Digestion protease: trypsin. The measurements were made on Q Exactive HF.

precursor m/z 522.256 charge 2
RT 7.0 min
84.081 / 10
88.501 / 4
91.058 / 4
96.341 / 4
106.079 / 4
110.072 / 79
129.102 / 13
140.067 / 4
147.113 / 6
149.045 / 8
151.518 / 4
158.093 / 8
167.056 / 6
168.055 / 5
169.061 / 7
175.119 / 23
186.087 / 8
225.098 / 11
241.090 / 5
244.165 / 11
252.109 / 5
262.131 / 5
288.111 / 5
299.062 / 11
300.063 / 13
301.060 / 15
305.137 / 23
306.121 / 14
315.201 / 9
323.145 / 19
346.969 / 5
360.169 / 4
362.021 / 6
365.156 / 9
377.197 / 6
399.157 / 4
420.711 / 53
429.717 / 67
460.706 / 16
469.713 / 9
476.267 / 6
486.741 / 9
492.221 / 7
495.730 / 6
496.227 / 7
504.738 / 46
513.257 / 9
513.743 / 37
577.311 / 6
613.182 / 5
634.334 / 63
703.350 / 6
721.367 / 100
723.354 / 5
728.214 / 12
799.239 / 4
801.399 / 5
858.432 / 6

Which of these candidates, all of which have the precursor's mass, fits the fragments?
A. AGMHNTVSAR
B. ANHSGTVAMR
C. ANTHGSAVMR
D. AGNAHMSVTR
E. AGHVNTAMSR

Answer: B
The counts of b and y ions that match are 2 for A, 11 for B, 6 for C, 3 for D and 2 for E.

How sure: 99%
Marked peaks: y(7) = 721.367; Imm-H = 110.072; y(8)(2+) = 429.717; y(6) = 634.334; y(8)-H2O(2+) = 420.711; prec-NH3(2+) = 513.743; y(1) = 175.119; b(3)-H2O = 305.137; b(3) = 323.145; b(3)-NH3 = 306.121; b(5)-H2O(2+) = 225.098; y(9)(2+) = 486.741; prec-H2O(2+) = 513.257; a(2) = 158.093; b(2) = 186.087; b(2)-NH3 = 169.061; y(4) = 476.267; y(8) = 858.432; y(3) = 377.197; y(7)-H2O = 703.350; y(5) = 577.311; int NH = 252.109; y(3)-NH3 = 360.169